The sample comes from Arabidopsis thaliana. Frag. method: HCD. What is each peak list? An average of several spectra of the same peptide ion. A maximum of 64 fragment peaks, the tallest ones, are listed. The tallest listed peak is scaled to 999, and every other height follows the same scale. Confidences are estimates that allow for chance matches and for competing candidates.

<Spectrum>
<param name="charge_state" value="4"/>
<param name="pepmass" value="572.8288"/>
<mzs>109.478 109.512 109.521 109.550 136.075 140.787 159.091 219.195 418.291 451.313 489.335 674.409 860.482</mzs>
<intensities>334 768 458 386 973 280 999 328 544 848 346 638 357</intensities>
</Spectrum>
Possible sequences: {"[iTRAQ8plex]-LAANWIMSDIAAYLK[iTRAQ8plex]": "90%"}
Calculated monoisotopic mass: 2287.2860 Da
Cleavages seen: 4 of 14
Source protein: Glutamyl-tRNA(Gln) amidotransferase subunit B, chloroplastic/mitochondrial (GATB, Q9FV81)
Species: Arabidopsis thaliana
Annotation:
- imm(Y), 136.075
- imm(W), 159.091
- b1, 418.291
- y1, 451.313
- b4, 674.409
- b5, 860.482